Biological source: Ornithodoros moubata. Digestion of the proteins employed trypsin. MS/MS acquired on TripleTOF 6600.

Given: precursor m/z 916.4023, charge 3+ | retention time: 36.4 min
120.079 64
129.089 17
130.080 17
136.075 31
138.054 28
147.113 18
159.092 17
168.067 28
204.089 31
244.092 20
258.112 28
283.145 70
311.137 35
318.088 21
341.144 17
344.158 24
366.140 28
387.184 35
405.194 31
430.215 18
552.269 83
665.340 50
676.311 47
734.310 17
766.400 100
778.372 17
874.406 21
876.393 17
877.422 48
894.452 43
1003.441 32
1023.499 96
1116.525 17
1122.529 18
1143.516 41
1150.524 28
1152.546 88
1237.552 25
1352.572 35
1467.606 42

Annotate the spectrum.
y1 +K 147.11
y3 +EE 405.19
y4 +F 552.27
y5 +L 665.34
y6 +T 766.40
y7 +Q 894.45
y8 +E 1023.50
y9 +E 1152.55
b2 +FY 311.14
b5 +VEH 676.31
b6++ +P 387.18
b7 +T 874.41
b8 +E 1003.44
b9 +F 1150.52
b10 +S 1237.55
b11 +D 1352.57
b12 +D 1467.61
b12++ 734.31
y7-NH3 877.42
a2 283.15
a9 1122.53
DQ internal 244.09
imm F 120.08
imm Y 136.08

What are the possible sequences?
FYVEHPTEFSDDQEEQTLFEEK
Probability correct: 99%

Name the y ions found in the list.
y1, y3, y4, y5, y6, y7, y8 and y9.

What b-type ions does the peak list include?
b2, b5, b6, b7, b8, b9, b10, b11 and b12.

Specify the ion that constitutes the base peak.
At m/z 766.400 the ion is y6, which denotes the last 6 residues (TLFEEK), charge 1+.

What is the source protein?
Uncharacterized protein (A0A1Z5L575), residues 297 to 318.